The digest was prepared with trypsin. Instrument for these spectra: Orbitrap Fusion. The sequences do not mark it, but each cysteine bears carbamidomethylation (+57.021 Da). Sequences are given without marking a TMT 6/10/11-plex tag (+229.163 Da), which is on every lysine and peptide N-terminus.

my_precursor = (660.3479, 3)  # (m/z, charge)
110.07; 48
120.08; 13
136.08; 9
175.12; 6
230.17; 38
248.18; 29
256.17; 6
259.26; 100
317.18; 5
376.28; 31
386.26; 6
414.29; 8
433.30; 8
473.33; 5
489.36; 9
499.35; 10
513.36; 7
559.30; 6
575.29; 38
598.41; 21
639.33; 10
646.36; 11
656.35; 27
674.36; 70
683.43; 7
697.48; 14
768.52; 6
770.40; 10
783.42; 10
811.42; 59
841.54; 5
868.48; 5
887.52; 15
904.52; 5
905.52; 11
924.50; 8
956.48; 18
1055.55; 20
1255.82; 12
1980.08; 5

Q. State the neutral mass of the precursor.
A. The expression (m/z − 1.00728) × 3 evaluates to 1978.022 Da.

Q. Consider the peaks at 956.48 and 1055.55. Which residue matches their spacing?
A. The separation is 99.07, consistent with valine (V) at residue mass 99.07.

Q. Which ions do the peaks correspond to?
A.
ion	m/z
y1+ +R	175.12
y4+ +PWT	559.30
y5+ +P	656.35
y6+ +N	770.40
y7+ +W	956.48
y8+ +V	1055.55
b3+ +DTE	575.29
b4+ +V	674.36
b5+ +H	811.42
b6+ +I	924.50
y5-NH3+	639.33
a4+	646.36
a5+	783.42
H immonium	110.07
whole tag	230.17

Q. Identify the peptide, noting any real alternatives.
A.
1. DTEVHIVWNPPWTR - 0.99

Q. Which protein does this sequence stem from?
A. Fe-S protein maturation auxiliary factor YitW (yitW, P70949), residues 75 to 88.

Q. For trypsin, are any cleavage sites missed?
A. No, none.

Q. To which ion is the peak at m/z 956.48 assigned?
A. Peak at m/z 956.48, assigned y7+: the last 7 residues (WNPPWTR), charge 1+.

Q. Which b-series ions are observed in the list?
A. b3, b4, b5 and b6.